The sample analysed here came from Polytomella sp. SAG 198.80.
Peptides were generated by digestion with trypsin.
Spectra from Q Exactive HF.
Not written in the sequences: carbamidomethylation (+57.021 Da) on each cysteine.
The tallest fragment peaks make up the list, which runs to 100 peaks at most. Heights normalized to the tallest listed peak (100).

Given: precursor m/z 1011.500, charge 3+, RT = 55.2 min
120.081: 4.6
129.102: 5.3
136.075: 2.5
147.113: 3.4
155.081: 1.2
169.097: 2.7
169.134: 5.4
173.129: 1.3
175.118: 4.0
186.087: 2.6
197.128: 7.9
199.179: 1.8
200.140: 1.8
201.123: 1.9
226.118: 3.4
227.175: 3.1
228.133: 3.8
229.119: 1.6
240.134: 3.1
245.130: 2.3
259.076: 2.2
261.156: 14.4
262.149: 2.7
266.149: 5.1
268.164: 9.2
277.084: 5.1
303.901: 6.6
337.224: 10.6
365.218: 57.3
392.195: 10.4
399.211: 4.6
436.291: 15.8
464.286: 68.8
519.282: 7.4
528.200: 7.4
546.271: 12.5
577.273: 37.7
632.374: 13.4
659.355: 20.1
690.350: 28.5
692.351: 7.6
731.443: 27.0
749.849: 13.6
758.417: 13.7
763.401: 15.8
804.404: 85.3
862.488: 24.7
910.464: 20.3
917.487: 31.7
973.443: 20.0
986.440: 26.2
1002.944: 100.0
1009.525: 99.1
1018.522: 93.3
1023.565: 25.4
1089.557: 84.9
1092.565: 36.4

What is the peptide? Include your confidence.
VPPAVPGIMFLSGGQSEM[Oxidation]EATLNLNAMNK (confidence 0.95)

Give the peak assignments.
804.404	y7
464.286	b5
365.218	b4
577.273	y5
917.487	y8
731.443	b8
862.488	b9
659.355	internal PGIMFL
436.291	a5
261.156	y2
546.271	internal PGIMF
337.224	a4
392.195	y3
268.164	internal PAV
197.128	b2
169.134	a2
129.102	y1-H2O
277.084	internal EM[Oxidation]
266.149	internal PPA
120.081	immonium F
228.133	internal LN
147.113	y1
169.097	internal PA
186.087	internal GQ
245.130	internal IM
259.076	internal EM[Oxidation]-H2O
201.123	internal LS
200.140	internal LN-CO
173.129	internal LS-CO
155.081	internal PG

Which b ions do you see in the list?
b2, b4, b5, b8 and b9.

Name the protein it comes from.
Fructose-bisphosphate aldolase (A6XGS0, Polytomella parva), residues 86 to 114.

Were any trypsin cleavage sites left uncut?
It has none.